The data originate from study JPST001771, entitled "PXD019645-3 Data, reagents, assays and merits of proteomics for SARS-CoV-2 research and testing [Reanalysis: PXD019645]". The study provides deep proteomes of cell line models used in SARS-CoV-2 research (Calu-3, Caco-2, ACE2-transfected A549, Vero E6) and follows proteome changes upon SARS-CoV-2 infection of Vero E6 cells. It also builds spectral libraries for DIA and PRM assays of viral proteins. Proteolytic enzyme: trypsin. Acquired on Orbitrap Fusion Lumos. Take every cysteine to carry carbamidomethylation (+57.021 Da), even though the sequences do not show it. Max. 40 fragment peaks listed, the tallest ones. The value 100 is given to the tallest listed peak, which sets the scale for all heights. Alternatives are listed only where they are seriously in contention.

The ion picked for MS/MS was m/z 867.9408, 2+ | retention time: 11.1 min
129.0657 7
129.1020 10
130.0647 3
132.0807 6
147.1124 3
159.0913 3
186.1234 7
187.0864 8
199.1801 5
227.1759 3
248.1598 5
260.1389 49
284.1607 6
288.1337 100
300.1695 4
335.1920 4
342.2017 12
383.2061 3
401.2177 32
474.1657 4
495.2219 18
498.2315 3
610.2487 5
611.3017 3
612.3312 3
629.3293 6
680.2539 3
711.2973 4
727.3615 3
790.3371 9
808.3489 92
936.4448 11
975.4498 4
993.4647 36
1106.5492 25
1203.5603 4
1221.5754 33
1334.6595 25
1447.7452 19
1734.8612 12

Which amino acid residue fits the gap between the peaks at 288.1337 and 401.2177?
gap=113.0840; residue=leucine or isoleucine (L/I); residue mass=113.0841

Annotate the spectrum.
  147.1124 y1 +K
  248.1598 y2 +T
  335.1920 y3 +S
  495.2219 y4 +C
  610.2487 y5 +D
  711.2973 y6 +T
  808.3489 y7 +P
  936.4448 y8 +K
  993.4647 y9 +G
  1106.5492 y10 +L
  1221.5754 y11 +D
  1334.6595 y12 +I
  1447.7452 y13 +L
  288.1337 b2 +TW
  401.2177 b3 +L
  629.3293 b5 +ID
  129.1020 y1-H2O
  790.3371 y7-H2O
  975.4498 y9-H2O
  1203.5603 y11-H2O
  383.2061 b3-H2O
  260.1389 a2
  1734.8612 prec
  186.1234 int(GK)
  199.1801 int(LI-CO)
  227.1759 int(LI)
  300.1695 int(WL)
  342.2017 int(LID)
  474.1657 int(PTDC)
  159.0913 imm W

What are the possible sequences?
TWLIDLGKPTDCSTK (prob. 99%)

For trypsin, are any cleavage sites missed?
No site was missed.